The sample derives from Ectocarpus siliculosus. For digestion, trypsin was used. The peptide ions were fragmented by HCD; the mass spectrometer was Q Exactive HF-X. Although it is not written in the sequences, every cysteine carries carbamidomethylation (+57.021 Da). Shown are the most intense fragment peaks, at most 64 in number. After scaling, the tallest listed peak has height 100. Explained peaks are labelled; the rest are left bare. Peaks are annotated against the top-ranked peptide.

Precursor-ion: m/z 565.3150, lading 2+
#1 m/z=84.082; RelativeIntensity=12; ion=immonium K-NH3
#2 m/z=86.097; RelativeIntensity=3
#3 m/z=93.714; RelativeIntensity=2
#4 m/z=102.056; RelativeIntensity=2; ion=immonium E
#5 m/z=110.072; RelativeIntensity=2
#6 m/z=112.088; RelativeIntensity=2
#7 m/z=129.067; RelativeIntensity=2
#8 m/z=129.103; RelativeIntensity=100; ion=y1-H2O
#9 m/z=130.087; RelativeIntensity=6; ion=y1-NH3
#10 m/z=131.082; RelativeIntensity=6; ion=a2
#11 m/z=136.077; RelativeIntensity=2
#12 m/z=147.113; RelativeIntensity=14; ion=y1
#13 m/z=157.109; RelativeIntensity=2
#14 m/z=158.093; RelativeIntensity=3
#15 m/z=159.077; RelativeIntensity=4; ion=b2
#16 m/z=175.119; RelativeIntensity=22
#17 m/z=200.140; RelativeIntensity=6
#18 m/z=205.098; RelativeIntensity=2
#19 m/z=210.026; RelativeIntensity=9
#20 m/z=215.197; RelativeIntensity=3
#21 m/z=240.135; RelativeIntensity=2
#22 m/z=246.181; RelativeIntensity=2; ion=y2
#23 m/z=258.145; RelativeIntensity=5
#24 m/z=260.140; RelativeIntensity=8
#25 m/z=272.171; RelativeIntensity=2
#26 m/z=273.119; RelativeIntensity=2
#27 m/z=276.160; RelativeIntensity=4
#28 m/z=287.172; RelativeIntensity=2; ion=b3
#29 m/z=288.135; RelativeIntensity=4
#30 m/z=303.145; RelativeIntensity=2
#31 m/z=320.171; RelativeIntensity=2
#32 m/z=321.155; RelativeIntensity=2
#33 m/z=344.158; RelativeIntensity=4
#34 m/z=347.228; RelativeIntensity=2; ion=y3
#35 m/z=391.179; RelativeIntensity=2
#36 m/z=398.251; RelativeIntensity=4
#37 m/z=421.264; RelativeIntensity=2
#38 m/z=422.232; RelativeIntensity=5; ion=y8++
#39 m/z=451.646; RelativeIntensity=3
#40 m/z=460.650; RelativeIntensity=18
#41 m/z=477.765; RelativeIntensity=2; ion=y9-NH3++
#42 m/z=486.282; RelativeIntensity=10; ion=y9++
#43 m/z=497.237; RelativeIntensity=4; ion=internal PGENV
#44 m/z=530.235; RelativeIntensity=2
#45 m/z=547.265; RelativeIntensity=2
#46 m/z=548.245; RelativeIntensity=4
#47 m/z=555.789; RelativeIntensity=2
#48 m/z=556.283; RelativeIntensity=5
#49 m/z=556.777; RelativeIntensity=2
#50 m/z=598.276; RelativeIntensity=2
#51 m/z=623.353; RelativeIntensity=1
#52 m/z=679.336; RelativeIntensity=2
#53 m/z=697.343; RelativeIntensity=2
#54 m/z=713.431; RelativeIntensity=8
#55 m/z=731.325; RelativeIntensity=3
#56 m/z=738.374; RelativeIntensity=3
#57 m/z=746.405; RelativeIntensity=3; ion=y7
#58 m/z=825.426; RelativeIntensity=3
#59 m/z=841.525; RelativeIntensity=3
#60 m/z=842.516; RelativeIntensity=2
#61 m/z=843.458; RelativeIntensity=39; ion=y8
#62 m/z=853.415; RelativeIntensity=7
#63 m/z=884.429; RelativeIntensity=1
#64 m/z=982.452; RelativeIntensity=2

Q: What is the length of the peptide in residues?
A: The peptide has 11 residues.

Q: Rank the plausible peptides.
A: SAKPGENVTVK (prob. 0.99)

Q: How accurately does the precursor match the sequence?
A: By calculation the m/z is 565.3142, which means an error of +1.4 ppm.

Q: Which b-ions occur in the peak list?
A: b2 and b3.

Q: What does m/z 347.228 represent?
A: The ion observed at m/z 347.228 is y3. It represents the last 3 residues (TVK), charge 1+.

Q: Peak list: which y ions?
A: y1, y2, y3, y7, y8 and y9.